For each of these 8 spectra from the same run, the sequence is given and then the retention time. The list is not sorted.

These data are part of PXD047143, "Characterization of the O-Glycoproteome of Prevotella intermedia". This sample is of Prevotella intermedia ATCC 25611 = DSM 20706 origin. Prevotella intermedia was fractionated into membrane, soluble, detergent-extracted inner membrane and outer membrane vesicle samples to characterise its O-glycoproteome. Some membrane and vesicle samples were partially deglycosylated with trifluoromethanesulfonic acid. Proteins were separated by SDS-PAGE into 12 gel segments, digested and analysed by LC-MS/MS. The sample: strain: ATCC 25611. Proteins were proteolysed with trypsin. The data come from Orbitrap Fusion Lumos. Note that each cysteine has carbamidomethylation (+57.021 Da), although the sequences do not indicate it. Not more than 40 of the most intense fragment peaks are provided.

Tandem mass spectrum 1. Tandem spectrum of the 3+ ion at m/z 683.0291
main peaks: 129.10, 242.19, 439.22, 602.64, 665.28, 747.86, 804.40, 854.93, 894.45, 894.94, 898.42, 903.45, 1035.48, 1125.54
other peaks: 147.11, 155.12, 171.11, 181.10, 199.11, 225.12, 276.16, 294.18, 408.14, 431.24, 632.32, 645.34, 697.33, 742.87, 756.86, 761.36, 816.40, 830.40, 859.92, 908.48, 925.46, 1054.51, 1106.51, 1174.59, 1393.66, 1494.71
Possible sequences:
#1 IKPTITSSLAHHESNHFK, 0.99
Peaks accounted for:
y1-H2O: 129.10
y1: 147.11
PT-CO internal: 171.11
PT-H2O internal: 181.10
PT internal: 199.11
b2: 242.19
y2: 294.18
y3: 431.24
y16^3: 602.64
y5: 632.32
y17^3: 645.34
y12^2: 697.33
y13^2: 747.86
y6: 761.36
y14^2: 804.40
y15^2: 854.93
y16-H2O^2: 894.45
y16-NH3^2: 894.94
y7: 898.42
y16^2: 903.45
y8: 1035.48
y9: 1106.51
y12: 1393.66
y13: 1494.71
RT: 23.1 min

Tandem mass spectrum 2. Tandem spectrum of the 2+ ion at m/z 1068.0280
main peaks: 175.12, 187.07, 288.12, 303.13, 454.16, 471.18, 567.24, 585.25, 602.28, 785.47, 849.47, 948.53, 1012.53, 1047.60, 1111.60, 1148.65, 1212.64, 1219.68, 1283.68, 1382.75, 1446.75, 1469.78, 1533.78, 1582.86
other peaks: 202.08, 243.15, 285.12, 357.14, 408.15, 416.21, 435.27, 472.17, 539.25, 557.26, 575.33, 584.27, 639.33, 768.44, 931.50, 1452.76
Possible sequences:
#1 GETSNISYATVYPLGM(ox)FIR, 0.99
Peaks accounted for:
y1: 175.12
b2: 187.07
TSN-H2O internal: 285.12
b3: 288.12
TSN internal: 303.13
b4-H2O: 357.14
TSNI internal: 416.21
y3: 435.27
b5-H2O: 471.18
b5-NH3: 472.17
y5-CH4SO: 575.33
b6-H2O: 584.27
b6-NH3: 585.25
b6: 602.28
y5: 639.33
y7-CH4SO: 785.47
y7: 849.47
y8-CH4SO: 948.53
y8: 1012.53
y9-CH4SO: 1047.60
y9: 1111.60
y10-CH4SO: 1148.65
y10: 1212.64
y11-CH4SO: 1219.68
y11: 1283.68
y12-CH4SO: 1382.75
y12: 1446.75
y13-CH4SO: 1469.78
y13: 1533.78
y14-CH4SO: 1582.86
RT: 50.4 min

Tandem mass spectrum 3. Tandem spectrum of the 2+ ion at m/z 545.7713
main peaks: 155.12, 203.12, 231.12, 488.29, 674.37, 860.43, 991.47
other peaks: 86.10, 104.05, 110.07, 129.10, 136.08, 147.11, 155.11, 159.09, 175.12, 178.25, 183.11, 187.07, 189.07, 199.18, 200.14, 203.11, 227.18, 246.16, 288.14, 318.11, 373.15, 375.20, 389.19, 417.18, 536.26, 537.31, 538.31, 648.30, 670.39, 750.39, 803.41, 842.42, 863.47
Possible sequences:
#1 VMGEWLEAR, 0.99
Peaks accounted for:
L/I immonium: 86.10
M immonium: 104.05
W immonium: 159.09
y1: 175.12
GE internal: 187.07
MG internal: 189.07
a2: 203.12
b2: 231.12
y2: 246.16
b3: 288.14
MGE internal: 318.11
GEW internal: 373.15
y3: 375.20
a4: 389.19
b4: 417.18
y4: 488.29
y5: 674.37
y6: 803.41
y7-H2O: 842.42
y7: 860.43
y8: 991.47
RT: 36.2 min

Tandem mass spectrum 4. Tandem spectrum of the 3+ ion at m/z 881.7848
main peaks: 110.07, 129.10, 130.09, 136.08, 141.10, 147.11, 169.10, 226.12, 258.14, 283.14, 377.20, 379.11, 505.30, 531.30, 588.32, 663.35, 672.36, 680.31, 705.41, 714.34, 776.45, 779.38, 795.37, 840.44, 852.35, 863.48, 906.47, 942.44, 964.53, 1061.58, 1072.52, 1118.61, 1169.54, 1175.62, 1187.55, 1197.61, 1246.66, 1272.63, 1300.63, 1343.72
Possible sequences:
#1 IDAGWHVYSTGLPAGGPTSASIKTEK, 0.99
Peaks accounted for:
H immonium: 110.07
y1-H2O: 129.10
y1-NH3: 130.09
Y immonium: 136.08
PA-CO internal: 141.10
y1: 147.11
PA internal: 169.10
PAG internal: 226.12
y2-H2O: 258.14
PAGG internal: 283.14
y3: 377.20
y4: 505.30
y10^2: 531.30
y12^2: 588.32
y14-H2O^2: 663.35
y14^2: 672.36
b6: 680.31
y6: 705.41
y7: 776.45
b7: 779.38
y8: 863.48
b8: 942.44
y9: 964.53
y10: 1061.58
y11: 1118.61
b11-H2O: 1169.54
y12: 1175.62
b11: 1187.55
y13: 1246.66
a12: 1272.63
b12: 1300.63
y14: 1343.72
RT: 35.6 min

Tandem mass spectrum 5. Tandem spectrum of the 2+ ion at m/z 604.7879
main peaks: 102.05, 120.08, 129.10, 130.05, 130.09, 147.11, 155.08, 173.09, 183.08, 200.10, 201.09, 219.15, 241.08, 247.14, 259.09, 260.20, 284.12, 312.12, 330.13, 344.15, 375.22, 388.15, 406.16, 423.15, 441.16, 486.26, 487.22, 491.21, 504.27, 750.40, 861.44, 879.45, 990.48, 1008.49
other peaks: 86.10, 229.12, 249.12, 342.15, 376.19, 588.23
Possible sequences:
#1 EAEEFVEDIK, 0.99
Peaks accounted for:
L/I immonium: 86.10
a1: 102.05
F immonium: 120.08
y1-H2O: 129.10
y1-NH3: 130.09
y1: 147.11
a2: 173.09
b2-H2O: 183.08
b2: 201.09
FV-CO internal: 219.15
VE internal: 229.12
EE-H2O internal: 241.08
FV internal: 247.14
EE internal: 259.09
y2: 260.20
b3-H2O: 312.12
b3: 330.13
VED internal: 344.15
y3: 375.22
EFV internal: 376.19
EEF-H2O internal: 388.15
EEF internal: 406.16
b4-H2O: 441.16
y4-H2O: 486.26
FVED internal: 491.21
y4: 504.27
b5-H2O: 588.23
y6: 750.40
y7-H2O: 861.44
y7: 879.45
y8-H2O: 990.48
y8: 1008.49
RT: 34.0 min

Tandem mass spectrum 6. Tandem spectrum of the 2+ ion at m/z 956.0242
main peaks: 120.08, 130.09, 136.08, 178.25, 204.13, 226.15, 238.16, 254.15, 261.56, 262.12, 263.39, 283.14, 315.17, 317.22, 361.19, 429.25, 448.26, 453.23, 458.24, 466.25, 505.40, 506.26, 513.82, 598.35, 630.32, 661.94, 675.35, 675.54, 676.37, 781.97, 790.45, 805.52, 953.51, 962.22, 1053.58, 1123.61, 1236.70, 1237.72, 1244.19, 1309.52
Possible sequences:
#1 FNVSNLLAVYGTAIMLGK, 0.99
Peaks accounted for:
F immonium: 120.08
y1-NH3: 130.09
Y immonium: 136.08
y2: 204.13
b2: 262.12
SNL internal: 315.17
y3: 317.22
b3: 361.19
AIML internal: 429.25
y4: 448.26
b6: 675.35
y8: 790.45
y9: 953.51
y11: 1123.61
y12: 1236.70
RT: 62.5 min

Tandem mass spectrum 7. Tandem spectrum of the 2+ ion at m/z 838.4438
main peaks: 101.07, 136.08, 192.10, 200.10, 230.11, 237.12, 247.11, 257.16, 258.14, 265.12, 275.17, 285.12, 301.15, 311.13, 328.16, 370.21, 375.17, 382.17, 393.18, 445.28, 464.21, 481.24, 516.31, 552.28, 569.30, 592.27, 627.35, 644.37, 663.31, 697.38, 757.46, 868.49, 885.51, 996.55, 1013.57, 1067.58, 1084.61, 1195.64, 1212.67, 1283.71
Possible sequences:
#1 YTQAQAQQIQAGIQK, 0.99
Peaks accounted for:
Q immonium: 101.07
Y immonium: 136.08
QA internal: 200.10
TQ internal: 230.11
a2: 237.12
b2-H2O: 247.11
y2-H2O: 257.16
y2-NH3: 258.14
b2: 265.12
y2: 275.17
TQA internal: 301.15
QAQ internal: 328.16
QQI internal: 370.21
b3-H2O: 375.17
b3: 393.18
y4: 445.28
b4: 464.21
y5: 516.31
b5: 592.27
y6-NH3: 627.35
y6: 644.37
b6: 663.31
y7: 757.46
y8-NH3: 868.49
y8: 885.51
y9-NH3: 996.55
y9: 1013.57
y10-NH3: 1067.58
y10: 1084.61
y11-NH3: 1195.64
y11: 1212.67
y12: 1283.71
RT: 27.3 min

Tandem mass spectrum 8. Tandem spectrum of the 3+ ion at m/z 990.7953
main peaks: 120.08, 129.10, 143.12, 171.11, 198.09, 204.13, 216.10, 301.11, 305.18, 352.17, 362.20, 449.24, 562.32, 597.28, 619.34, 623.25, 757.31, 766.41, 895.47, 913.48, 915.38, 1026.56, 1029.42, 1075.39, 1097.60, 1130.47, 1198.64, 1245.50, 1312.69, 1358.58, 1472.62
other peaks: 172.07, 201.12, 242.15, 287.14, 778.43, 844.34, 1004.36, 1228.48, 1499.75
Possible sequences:
#1 GIASMHCSANTDLNGENTAIFFGLSGTGK, 0.99
Peaks accounted for:
F immonium: 120.08
y1-H2O: 129.10
a2: 143.12
b2: 171.11
NG internal: 172.07
NT-H2O internal: 198.09
LS internal: 201.12
y2: 204.13
NT internal: 216.10
b3: 242.15
ANT internal: 287.14
NGE internal: 301.11
y3: 305.18
FFG internal: 352.17
y4: 362.20
y5: 449.24
y6: 562.32
b6: 597.28
y7: 619.34
b12^2: 623.25
b7: 757.31
y8: 766.41
b8: 844.34
y9-H2O: 895.47
y9: 913.48
b9: 915.38
y10: 1026.56
b10: 1029.42
y11: 1097.60
b11: 1130.47
y12: 1198.64
b12-NH3: 1228.48
b12: 1245.50
y13: 1312.69
b13: 1358.58
b14: 1472.62
RT: 44.3 min